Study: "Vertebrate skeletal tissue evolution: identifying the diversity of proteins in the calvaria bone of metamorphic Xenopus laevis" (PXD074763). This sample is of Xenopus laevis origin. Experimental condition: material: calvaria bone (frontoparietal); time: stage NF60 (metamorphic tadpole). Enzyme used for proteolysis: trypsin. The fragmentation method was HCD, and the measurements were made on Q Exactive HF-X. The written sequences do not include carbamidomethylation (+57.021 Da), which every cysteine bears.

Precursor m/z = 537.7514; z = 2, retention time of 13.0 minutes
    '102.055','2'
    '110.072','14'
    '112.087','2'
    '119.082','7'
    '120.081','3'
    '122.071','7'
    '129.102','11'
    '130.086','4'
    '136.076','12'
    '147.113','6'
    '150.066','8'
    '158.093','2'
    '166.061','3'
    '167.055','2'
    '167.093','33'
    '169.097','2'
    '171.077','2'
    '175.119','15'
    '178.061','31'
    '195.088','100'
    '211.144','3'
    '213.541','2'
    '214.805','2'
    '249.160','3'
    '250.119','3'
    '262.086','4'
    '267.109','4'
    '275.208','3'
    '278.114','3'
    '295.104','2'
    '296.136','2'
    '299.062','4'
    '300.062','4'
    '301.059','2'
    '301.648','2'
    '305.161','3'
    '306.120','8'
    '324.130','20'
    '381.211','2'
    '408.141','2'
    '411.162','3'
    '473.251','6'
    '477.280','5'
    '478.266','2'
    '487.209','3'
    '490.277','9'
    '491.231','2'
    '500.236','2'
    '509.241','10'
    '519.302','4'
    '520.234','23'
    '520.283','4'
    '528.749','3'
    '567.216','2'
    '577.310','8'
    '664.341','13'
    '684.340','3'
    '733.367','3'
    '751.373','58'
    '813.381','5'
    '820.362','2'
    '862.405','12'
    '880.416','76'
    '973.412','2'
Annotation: [(175.119, "y1 +R"), (490.277, "y4 +PAF"), (577.310, "y5 +S"), (664.341, "y6 +S"), (751.373, "y7 +S"), (880.416, "y8 +E"), (509.241, "y9++ +H"), (195.088, "b2 +GH"), (324.130, "b3 +E"), (411.162, "b4 +S"), (158.093, "y1-NH3"), (305.161, "y2-NH3"), (473.251, "y4-NH3"), (733.367, "y7-H2O"), (862.405, "y8-H2O"), (500.236, "y9-H2O++"), (306.120, "b3-H2O"), (567.216, "b6-H2O"), (167.093, "a2"), (296.136, "a3"), (528.749, "p-H2O++"), (169.097, "internal PA"), (267.109, "internal HE"), (102.055, "E immonium"), (110.072, "H immonium"), (112.087, "R-NH3 immonium"), (120.081, "F immonium")]
Call: GHESSSPAFR [confident, 99%]
Modifications: none | Calculated mass: 1073.4890 Da | Precursor error: -0.7 ppm | Backbone bonds with an ion: 7 of 9 | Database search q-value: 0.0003 | Measured neutral mass: 1073.488 Da